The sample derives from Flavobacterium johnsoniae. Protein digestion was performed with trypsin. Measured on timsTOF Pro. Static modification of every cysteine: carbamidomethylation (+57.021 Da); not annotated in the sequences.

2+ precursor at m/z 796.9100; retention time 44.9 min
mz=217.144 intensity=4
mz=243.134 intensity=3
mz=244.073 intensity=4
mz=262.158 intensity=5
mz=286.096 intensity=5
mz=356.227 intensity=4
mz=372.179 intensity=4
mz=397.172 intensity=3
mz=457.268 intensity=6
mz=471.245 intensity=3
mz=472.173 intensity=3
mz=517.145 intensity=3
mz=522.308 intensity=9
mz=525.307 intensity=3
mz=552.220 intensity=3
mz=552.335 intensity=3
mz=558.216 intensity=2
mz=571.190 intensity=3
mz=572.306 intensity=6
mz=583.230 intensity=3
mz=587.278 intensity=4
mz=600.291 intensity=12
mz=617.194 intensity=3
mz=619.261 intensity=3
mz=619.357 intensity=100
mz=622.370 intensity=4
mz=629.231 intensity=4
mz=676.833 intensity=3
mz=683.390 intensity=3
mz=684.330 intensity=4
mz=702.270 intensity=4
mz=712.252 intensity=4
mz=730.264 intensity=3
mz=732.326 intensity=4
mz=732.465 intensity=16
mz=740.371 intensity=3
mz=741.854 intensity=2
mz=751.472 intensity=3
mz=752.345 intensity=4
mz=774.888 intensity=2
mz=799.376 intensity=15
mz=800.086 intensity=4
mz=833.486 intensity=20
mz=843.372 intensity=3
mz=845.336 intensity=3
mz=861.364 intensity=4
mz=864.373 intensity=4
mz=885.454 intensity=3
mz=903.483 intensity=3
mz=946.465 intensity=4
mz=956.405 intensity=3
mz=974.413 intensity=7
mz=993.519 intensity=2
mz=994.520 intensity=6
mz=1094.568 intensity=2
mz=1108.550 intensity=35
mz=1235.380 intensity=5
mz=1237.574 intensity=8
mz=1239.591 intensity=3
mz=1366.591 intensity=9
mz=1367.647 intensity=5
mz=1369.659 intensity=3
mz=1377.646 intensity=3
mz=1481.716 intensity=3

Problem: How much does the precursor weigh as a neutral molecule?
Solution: 1591.805 Da; that is (m/z − 1.00728) times 2.

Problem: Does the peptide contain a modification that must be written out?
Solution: No reportable modification.

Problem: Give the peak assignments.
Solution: 522.31 = y4, 619.36 = y5, 833.49 = y7, 993.52 = y8, 1108.55 = y9, 1237.57 = y10, 740.37 = y12 2+, 600.29 = b5, 861.36 = b7, 843.37 = b7-H2O, 243.13 = internal LE, 372.18 = internal LEE

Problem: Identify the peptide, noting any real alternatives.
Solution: LLEEDCTIPFISR [high, 99%]

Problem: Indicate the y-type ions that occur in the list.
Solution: y4, y5, y7, y8, y9, y10 and y12.

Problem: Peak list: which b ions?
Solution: b5 and b7.

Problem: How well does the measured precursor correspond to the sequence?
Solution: m/z calculated: 796.9031. Resulting error: +8.7 ppm.

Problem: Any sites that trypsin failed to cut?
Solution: No missed sites.